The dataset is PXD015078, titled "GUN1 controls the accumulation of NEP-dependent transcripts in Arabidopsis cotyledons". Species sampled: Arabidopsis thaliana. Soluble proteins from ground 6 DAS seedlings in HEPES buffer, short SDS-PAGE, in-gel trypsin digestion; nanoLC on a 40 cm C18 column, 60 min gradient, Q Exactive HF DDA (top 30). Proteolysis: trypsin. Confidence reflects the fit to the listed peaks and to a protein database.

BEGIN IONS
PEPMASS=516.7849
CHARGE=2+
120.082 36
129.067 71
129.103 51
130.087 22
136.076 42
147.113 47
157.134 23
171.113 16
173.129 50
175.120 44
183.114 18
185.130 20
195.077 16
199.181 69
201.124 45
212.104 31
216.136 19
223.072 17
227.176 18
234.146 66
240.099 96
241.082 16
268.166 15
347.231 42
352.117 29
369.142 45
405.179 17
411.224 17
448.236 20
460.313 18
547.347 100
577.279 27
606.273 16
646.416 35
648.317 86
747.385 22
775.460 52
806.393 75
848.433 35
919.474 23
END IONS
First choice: ILSIDDSAAK
Estimated confidence: probable
Lower-ranked matches: none in contention
Precursor mass error: +5.2 ppm
Matched intensity: 24%
Backbone bonds with an ion: 4 of 9
Measured neutral mass: 1031.555 Da
Annotation:
* 129.103 = y1-H2O
* 130.087 = y1-NH3
* 147.113 = y1
* 199.181 = a2
* 201.124 = y2-NH3
* 227.176 = b2
* 606.273 = y6
* 806.393 = y8
* 919.474 = y9
Likely interfering peptide: EQEVSLLSK, charge 2, m/z 516.78; its peaks: y2 234.146, y3 347.231, y4 460.313, y5 547.347, y6 646.416, y7 775.460